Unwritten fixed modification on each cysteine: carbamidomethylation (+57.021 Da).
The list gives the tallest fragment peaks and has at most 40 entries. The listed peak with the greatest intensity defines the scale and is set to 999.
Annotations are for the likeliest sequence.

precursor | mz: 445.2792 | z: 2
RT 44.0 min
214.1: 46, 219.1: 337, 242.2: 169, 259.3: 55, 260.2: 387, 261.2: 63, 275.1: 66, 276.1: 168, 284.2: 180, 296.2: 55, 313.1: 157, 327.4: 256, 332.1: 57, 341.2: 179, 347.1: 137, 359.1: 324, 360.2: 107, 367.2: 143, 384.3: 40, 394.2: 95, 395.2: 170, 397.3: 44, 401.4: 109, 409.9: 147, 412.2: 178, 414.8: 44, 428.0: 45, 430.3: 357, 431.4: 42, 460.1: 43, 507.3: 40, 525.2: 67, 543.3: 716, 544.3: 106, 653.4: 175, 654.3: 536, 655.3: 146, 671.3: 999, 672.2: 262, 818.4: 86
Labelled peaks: 260.2 -> y2 | 359.1 -> y3 | 430.3 -> y4 | 543.3 -> y5 | 671.3 -> y6 | 818.4 -> y7 | 409.9 -> y7++ | 219.1 -> b2 | 347.1 -> b3 | 460.1 -> b4 | 242.2 -> y2-H2O | 341.2 -> y3-H2O | 360.2 -> y3 iso1 | 431.4 -> y4 iso1 | 544.3 -> y5 iso1 | 672.2 -> y6 iso1
Top hit: AFQLAVLK [confident, 99%]
Modified residues: none; Elemental formula: C43H72N10O10; Precursor mass error: +0.6 ppm; Share of listed intensity explained: 60%; Protein's organism: Bacillus subtilis; Order not shown by the fragments: L7-K8

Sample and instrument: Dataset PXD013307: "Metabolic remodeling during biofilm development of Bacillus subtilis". Species sampled: Bacillus subtilis subsp. subtilis NCIB 3610 = ATCC 6051 = DSM 10. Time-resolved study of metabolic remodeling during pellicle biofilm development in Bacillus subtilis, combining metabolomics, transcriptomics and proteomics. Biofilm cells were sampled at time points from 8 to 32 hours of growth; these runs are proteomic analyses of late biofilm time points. Sample conditions: strain: NCIB 3610; material: pellicle biofilm cells; time: 32 h. Protease used: trypsin. MS2 fragmentation method: HCD. Fragment tolerance: 0.5 m/z.